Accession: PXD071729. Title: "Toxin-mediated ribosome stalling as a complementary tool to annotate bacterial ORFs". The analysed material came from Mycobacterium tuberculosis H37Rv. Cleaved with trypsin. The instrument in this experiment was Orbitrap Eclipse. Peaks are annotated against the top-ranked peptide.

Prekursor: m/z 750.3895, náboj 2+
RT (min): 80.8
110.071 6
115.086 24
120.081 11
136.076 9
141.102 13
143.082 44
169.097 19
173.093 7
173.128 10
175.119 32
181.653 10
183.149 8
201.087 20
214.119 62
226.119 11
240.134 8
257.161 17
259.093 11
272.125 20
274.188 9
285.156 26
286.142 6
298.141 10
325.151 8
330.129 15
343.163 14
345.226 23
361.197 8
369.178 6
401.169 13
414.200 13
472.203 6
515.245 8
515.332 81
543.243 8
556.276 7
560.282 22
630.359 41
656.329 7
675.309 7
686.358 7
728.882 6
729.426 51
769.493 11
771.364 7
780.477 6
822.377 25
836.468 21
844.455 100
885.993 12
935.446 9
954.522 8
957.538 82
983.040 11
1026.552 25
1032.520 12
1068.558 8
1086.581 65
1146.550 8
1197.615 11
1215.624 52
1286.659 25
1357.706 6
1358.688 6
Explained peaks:
- 175.119: y1
- 274.188: y2
- 345.226: y3
- 515.332: y5
- 630.359: y6
- 729.426: y7
- 844.455: y8
- 957.538: y9
- 1086.581: y10
- 1215.624: y11
- 1286.659: y12
- 1357.706: y13
- 143.082: b2
- 214.119: b3
- 285.156: b4
- 414.200: b5
- 543.243: b6
- 656.329: b7
- 257.161: y2-NH3
- 1197.615: y11-H2O
- 115.086: a2
- 515.245: a6
- 173.093: int AE-CO
- 201.087: int AE
- 259.093: int EE
- 272.125: int AAE
- 286.142: int DGI
- 330.129: int AEE
- 343.163: int AAAE
- 401.169: int AAEE
Proposed peptide: AAAAEELDVDGIAVR 0.99
Molecular formula: C63H106N18O24
Calculated mass: 1498.7627 Da
Precursor error: +1.1 ppm
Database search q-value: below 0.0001
Source protein: DNA ligase D polymerase domain-containing protein (Rv3730c, O69697)
Protein positions: 2-16
Protein's organism: Mycobacterium tuberculosis
Measured neutral mass: 1498.764 Da
Order taken from the database: G11-I12